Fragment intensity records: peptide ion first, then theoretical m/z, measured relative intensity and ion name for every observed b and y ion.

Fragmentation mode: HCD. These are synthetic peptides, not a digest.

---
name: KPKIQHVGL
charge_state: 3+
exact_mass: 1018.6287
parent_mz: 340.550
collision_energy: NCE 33
mz_array: [132.102, 189.123, 226.155, 288.192, 366.729, 397.748, 425.251, 446.274, 553.309, 666.393, 732.452, 794.488]
intensity_array: [999, 579, 548, 122, 182, 134, 409, 274, 154, 258, 263, 233]
assignment: ["y1", "y2", "b2", "y3", "b6(2+)", "y7(2+)", "y4", "y8(2+)", "y5", "y6", "b6", "y7"]

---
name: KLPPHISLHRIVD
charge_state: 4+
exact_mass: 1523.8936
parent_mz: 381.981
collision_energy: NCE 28
mz_array: [134.045, 233.113, 242.186, 287.179, 320.182, 339.239, 341.875, 343.721, 346.197, 363.877, 376.724, 387.237, 393.908, 396.228, 420.240, 428.579, 431.603, 436.292, 464.626, 466.273, 476.782, 502.298, 512.309, 545.312, 573.351, 593.838, 639.357, 642.365, 752.441, 839.473, 952.557]
intensity_array: [166, 45, 31, 43, 79, 32, 20, 12, 20, 32, 44, 11, 65, 130, 95, 999, 49, 17, 22, 102, 208, 149, 29, 181, 16, 444, 86, 119, 36, 94, 44]
assignment: ["y1", "y2", "b2", "b5(2+)", "y5(2+)", "b3", "b9(3+)", "b6(2+)", "y3", "y9(3+)", "y6(2+)", "b7(2+)", "b10(3+)", "y10(3+)", "y7(2+)", "y11(3+)", "b11(3+)", "b4", "b12(3+)", "y12(3+)", "y8(2+)", "y4", "b9(2+)", "y9(2+)", "b5", "y10(2+)", "y5", "y11(2+)", "y6", "y7", "y8"]

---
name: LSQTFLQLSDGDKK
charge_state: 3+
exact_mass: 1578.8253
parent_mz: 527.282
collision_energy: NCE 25
mz_array: [138.108, 147.113, 201.123, 224.132, 275.208, 325.161, 329.182, 381.703, 390.235, 430.230, 445.733, 447.256, 502.275, 562.283, 575.809, 577.298, 626.333, 649.315, 690.362, 717.367, 733.878, 762.399, 818.441, 890.458, 931.525, 1003.542, 1133.584, 1150.610, 1251.658]
intensity_array: [4, 27, 203, 13, 115, 27, 16, 39, 3, 27, 36, 54, 59, 61, 99, 61, 323, 233, 551, 10, 999, 183, 49, 67, 4, 45, 3, 26, 20]
assignment: ["y2(2+)", "y1", "b2", "y4(2+)", "y2", "y6(2+)", "b3", "y7(2+)", "y3", "b4", "y8(2+)", "y4", "y9(2+)", "y5", "y10(2+)", "b5", "y11(2+)", "y6", "y12(2+)", "b13(2+)", "y13(2+)", "y7", "b7", "y8", "b8", "y9", "b10", "y10", "y11"]

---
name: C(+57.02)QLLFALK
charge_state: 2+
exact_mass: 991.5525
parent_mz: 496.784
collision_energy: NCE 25
mz_array: [147.113, 260.197, 289.096, 331.234, 402.181, 416.768, 478.302, 515.265, 591.386, 662.333, 704.471, 733.370, 832.529, 846.454]
intensity_array: [310, 253, 703, 232, 321, 13, 487, 115, 575, 60, 999, 128, 88, 40]
assignment: ["y1", "y2", "b2", "y3", "b3", "y7(2+)", "y4", "b4", "y5", "b5", "y6", "b6", "y7", "b7"]

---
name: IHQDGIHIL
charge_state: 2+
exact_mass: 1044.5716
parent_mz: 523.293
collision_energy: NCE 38
mz_array: [132.102, 245.186, 251.150, 379.209, 382.245, 401.204, 457.746, 466.751, 494.236, 551.257, 552.350, 664.341, 667.377, 795.436, 801.400, 932.495]
intensity_array: [32, 128, 999, 145, 238, 214, 12, 142, 45, 988, 43, 673, 58, 58, 97, 14]
assignment: ["y1", "y2", "b2", "b3", "y3", "b7(2+)", "b8(2+)", "y8(2+)", "b4", "b5", "y5", "b6", "y6", "y7", "b7", "y8"]

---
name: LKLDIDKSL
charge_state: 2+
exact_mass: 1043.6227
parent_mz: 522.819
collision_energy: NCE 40
mz_array: [132.102, 219.134, 242.186, 347.229, 355.270, 462.256, 466.277, 470.297, 575.340, 583.381, 690.367, 698.408, 803.451, 826.503, 931.546]
intensity_array: [446, 649, 999, 908, 535, 610, 333, 427, 312, 86, 663, 126, 601, 52, 229]
assignment: ["y1", "y2", "b2", "y3", "b3", "y4", "y8(2+)", "b4", "y5", "b5", "y6", "b6", "y7", "b7", "y8"]

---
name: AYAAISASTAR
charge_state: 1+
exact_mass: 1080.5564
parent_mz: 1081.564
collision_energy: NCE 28
mz_array: [175.119, 235.108, 246.156, 306.145, 347.204, 377.182, 434.236, 490.266, 505.273, 577.298, 592.305, 648.335, 705.389, 735.367, 776.426, 847.463, 907.452]
intensity_array: [999, 70, 193, 387, 139, 909, 158, 395, 174, 290, 133, 218, 58, 139, 105, 81, 64]
assignment: ["y1", "b2", "y2", "b3", "y3", "b4", "y4", "b5", "y5", "b6", "y6", "b7", "y7", "b8", "y8", "y9", "b10"]

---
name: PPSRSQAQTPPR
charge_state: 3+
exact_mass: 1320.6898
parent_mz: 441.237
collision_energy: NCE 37
mz_array: [175.119, 185.116, 195.113, 219.627, 272.172, 282.145, 327.172, 362.690, 369.224, 426.720, 470.272, 477.244, 520.783, 525.278, 525.770, 564.299, 598.331, 612.826, 653.337, 669.368, 724.374, 797.426, 852.432, 884.458, 953.480, 1050.533]
intensity_array: [64, 8, 8, 2, 31, 2, 6, 4, 138, 11, 62, 8, 16, 6, 6, 89, 46, 999, 7, 40, 9, 23, 4, 63, 5, 6]
assignment: ["y1", "y3(2+)", "b2", "b4(2+)", "y2", "b3", "b6(2+)", "b7(2+)", "y3", "b8(2+)", "y4", "b9(2+)", "y9(2+)", "b5", "b10(2+)", "y10(2+)", "y5", "y11(2+)", "b6", "y6", "b7", "y7", "b8", "y8", "b9", "b10"]

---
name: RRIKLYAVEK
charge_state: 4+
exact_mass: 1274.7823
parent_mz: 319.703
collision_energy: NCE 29
mz_array: [147.113, 157.108, 188.116, 213.650, 223.162, 223.634, 276.155, 277.517, 277.698, 313.210, 334.240, 375.224, 415.772, 426.294, 446.261, 451.290, 500.824, 554.389, 609.324, 667.473, 830.536]
intensity_array: [374, 51, 45, 16, 32, 14, 430, 50, 355, 69, 135, 335, 378, 46, 305, 999, 155, 32, 26, 18, 11]
assignment: ["y1", "b2(2+)", "y3(2+)", "b3(2+)", "b5(3+)", "y4(2+)", "y2", "b6(3+)", "b4(2+)", "b2", "b5(2+)", "y3", "b6(2+)", "b3", "y4", "b7(2+)", "b8(2+)", "b4", "y5", "b5", "b6"]

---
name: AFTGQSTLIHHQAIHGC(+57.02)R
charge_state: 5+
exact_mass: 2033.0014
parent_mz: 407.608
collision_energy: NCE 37
mz_array: [175.119, 219.113, 265.119, 320.160, 335.150, 372.514, 392.171, 489.738, 529.230, 558.267, 642.314, 713.351, 841.410, 978.469, 1115.528]
intensity_array: [658, 317, 456, 162, 94, 165, 999, 489, 955, 286, 299, 691, 823, 409, 107]
assignment: ["y1", "b2", "y4(2+)", "b3", "y2", "y9(3+)", "y3", "y8(2+)", "y4", "y9(2+)", "y5", "y6", "y7", "y8", "y9"]

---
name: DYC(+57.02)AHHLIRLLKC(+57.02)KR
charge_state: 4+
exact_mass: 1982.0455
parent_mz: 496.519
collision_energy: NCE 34
mz_array: [175.119, 232.126, 279.098, 296.173, 303.214, 400.597, 439.128, 446.283, 463.245, 487.308, 491.970, 515.649, 543.850, 568.992, 591.340, 600.392, 603.652, 623.347, 668.922, 704.424, 737.451, 772.970]
intensity_array: [236, 12, 41, 10, 16, 16, 11, 146, 45, 21, 281, 207, 89, 999, 38, 222, 10, 91, 446, 15, 123, 35]
assignment: ["y1", "y3(2+)", "b2", "y4(2+)", "y2", "y9(3+)", "b3", "y10(3+)", "y3", "y7(2+)", "y11(3+)", "y12(3+)", "y8(2+)", "y13(3+)", "y4", "y9(2+)", "b14(3+)", "y14(3+)", "y10(2+)", "y5", "y11(2+)", "y12(2+)"]

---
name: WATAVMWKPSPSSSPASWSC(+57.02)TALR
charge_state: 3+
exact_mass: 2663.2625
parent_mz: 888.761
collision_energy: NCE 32
mz_array: [175.119, 258.124, 288.203, 359.171, 359.240, 430.208, 529.277, 574.779, 620.318, 707.350, 753.854, 845.896, 846.397, 893.430, 909.944, 980.462, 1051.499, 1068.504, 1148.552, 1158.576, 1204.080, 1235.584, 1322.616, 1506.701, 1690.785]
intensity_array: [509, 423, 97, 362, 115, 166, 176, 205, 225, 666, 172, 221, 253, 442, 330, 785, 356, 324, 999, 180, 182, 193, 179, 145, 692]
assignment: ["y1", "b2", "y2", "b3", "y3", "b4", "b5", "y10(2+)", "y5", "y6", "y14(2+)", "y16(2+)", "b7", "y7", "y17(2+)", "y8", "y9", "y19(2+)", "y10", "b10", "y22(2+)", "y11", "y12", "y14", "y16"]